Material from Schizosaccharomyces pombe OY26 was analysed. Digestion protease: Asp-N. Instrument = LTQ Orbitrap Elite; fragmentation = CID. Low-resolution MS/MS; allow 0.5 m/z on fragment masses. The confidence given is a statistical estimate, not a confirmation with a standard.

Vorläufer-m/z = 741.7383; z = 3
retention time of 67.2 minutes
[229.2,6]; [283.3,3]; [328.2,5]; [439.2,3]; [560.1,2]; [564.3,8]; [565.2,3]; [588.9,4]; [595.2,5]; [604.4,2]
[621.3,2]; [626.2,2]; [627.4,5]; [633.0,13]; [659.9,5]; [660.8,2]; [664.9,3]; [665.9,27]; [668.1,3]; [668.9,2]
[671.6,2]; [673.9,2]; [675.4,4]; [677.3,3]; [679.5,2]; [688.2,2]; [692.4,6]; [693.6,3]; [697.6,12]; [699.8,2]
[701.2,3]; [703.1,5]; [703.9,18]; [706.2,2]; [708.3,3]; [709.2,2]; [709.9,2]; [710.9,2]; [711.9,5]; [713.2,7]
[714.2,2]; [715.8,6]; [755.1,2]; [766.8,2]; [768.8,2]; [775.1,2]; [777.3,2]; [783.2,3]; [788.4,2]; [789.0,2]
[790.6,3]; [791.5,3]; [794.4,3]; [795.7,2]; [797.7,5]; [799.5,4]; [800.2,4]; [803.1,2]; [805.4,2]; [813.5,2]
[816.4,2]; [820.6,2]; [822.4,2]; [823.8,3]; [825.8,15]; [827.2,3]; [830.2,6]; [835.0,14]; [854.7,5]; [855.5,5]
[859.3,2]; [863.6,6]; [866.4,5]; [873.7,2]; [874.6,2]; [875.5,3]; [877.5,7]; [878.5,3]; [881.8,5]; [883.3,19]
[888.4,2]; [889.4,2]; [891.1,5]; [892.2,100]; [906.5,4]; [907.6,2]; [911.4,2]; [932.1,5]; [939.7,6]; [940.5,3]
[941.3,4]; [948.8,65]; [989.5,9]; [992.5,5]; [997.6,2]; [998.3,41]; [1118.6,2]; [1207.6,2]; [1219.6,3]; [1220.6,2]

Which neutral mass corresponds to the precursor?
The m/z less the proton mass (1.00728), all multiplied by 3, is 2222.193 Da.

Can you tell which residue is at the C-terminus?
Aspartate [D].

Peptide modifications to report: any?
No, there is none to report.

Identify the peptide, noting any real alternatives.
DIVLGQYVKSKDGKKPGYLD (secure, 99%)

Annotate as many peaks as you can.
b3+ 328.2
y5+ 564.3
y5+ M+1 565.2
y11++ 604.4
y17+++ 633.0
b12++ 673.9
y6+ 692.4
b19+++ or y19-H2O+++ 697.6
y14++ 799.5
y15++ 863.6
y8+ 877.5
y8+ M+1 878.5
y16-H2O++ or y16-NH3++ 883.3
y16++ 892.2
y17++ 948.8
y9+ 992.5
y18++ 998.3
y11+ 1207.6

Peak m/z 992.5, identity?
The signal at m/z 992.5 corresponds to y9+, namely the last 9 residues (DGKKPGYLD), charge 1+.

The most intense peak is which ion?
The ion at m/z 892.2 is y16++, corresponding to the last 16 residues (GQYVKSKDGKKPGYLD), charge 2+.